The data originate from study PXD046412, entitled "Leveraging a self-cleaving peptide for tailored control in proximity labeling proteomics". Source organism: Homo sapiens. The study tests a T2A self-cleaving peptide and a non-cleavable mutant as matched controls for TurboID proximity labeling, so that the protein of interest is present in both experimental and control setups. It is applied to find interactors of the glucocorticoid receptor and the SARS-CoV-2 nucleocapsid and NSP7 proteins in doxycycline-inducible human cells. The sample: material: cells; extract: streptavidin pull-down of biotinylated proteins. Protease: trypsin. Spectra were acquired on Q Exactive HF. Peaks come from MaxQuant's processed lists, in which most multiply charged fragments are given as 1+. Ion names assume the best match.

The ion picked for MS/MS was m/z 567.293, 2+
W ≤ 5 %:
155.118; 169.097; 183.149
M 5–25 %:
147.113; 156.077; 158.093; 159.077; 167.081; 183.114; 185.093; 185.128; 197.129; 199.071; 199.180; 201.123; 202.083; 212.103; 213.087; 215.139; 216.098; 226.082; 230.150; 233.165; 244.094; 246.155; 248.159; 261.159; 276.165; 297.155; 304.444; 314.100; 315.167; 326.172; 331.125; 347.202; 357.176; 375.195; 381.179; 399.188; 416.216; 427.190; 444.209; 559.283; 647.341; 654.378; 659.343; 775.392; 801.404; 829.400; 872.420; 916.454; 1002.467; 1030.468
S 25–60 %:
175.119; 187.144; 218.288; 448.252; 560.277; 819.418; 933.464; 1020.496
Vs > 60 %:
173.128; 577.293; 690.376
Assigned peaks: 577.293 y(5), 690.376 y(6), 173.128 a(2), 1020.496 y(9), 933.464 y(8), 819.418 y(7), 175.119 y(1), 448.252 y(4), 244.094 int(NE), 201.123 b(2), 801.404 y(7)-H2O, 202.083 int(SN), 331.125 int(SNE), 216.098 int(NE-CO), 226.082 int(NE-H2O), 444.209 b(4), 559.283 y(5)-H2O, 357.176 int(NEI), 315.167 b(3), 347.202 y(3), 183.114 b(2)-H2O, 416.216 a(4), 158.093 y(1)-NH3, 276.165 y(2), 297.155 b(3)-H2O
Rank 1: LSNEIETATR, high, 99%
Theoretical neutral mass: 1132.5724 Da
Share of listed intensity explained: 62%
Bonds covered: 9 of 9
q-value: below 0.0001